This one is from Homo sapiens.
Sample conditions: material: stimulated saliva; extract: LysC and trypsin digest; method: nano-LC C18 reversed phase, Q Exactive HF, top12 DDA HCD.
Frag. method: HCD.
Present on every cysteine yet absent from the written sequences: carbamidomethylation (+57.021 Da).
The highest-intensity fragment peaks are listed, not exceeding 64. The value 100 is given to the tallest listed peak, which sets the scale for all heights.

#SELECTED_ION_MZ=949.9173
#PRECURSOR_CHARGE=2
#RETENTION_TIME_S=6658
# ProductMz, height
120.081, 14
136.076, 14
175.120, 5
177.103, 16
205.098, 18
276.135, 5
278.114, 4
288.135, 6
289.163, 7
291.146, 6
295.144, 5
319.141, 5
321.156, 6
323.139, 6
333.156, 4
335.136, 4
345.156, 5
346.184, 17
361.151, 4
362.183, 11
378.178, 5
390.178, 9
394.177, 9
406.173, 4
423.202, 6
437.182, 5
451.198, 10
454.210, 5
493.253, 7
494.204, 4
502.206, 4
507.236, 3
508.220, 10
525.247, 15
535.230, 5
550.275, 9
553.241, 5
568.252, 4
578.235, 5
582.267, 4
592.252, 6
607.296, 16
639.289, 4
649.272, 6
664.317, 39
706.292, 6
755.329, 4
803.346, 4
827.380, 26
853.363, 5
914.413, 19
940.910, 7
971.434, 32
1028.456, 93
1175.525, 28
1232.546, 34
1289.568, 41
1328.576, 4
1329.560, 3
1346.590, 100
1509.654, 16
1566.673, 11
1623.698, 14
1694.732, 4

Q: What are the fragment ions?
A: y1 +R 175.120, y3 +GG 289.163, y4 +G 346.184, y5 +F 493.253, y6 +G 550.275, y7 +G 607.296, y8 +G 664.317, y9 +Y 827.380, y10 +S 914.413, y11 +G 971.434, y12 +G 1028.456, y13 +F 1175.525, y14 +G 1232.546, y15 +G 1289.568, y16 +G 1346.590, y17 +Y 1509.654, y17++ 755.329, y18 +G 1566.673, y19 +G 1623.698, y20 +A 1694.732, b2 +GF 205.098, b3 +A 276.135, b4 +G 333.156, b5 +G 390.178, b6 +Y 553.241, y16-H2O 1328.576, y16-NH3 1329.560, y19-H2O++ 803.346, b6-H2O 535.230, b7-H2O 592.252, b8-H2O 649.272, b9-H2O 706.292, b10-H2O 853.363, a2 177.103, a5 362.183, a6 525.247, parent-H2O++ 940.910, int GGY 278.114, int GGGF 319.141, int GGYG 335.136, Imm-F 120.081, Imm-Y 136.076

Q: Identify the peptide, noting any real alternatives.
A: GFAGGYGGGFGGSYGGGFGGGR
Confidence: 99%
Alternative assignments: none in contention